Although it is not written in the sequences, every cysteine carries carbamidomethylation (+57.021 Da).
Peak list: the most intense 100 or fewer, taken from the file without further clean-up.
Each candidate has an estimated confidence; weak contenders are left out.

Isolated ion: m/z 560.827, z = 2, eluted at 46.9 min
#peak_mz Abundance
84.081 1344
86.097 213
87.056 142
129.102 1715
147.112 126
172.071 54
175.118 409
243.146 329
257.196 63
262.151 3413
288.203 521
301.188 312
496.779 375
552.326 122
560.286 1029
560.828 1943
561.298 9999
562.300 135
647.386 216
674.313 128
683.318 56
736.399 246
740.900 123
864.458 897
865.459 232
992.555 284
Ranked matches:
  KKQTFAELR, 0.99
Molecular formula: C50H85N15O14
Calculated monoisotopic mass: 1119.6400 Da
Explained intensity: 27%
Source protein: ATP-binding protein (PP_3988, Q88FU4)
Protein positions: 563-571
Neutral mass: 1119.639 Da
Peaks accounted for: immonium K-NH3 at 84.081; immonium L/I at 86.097; y1 at 175.118; b2 at 257.196; y2 at 288.203; y8(2+) at 496.779; prec(2+) at 560.828; y6 at 736.399; y7 at 864.458; y7+i at 865.459; y8 at 992.555

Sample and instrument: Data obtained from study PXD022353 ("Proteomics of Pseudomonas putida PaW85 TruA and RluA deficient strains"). Derived from Pseudomonas putida KT2440. enzyme=trypsin. Data were collected on LTQ Orbitrap XL.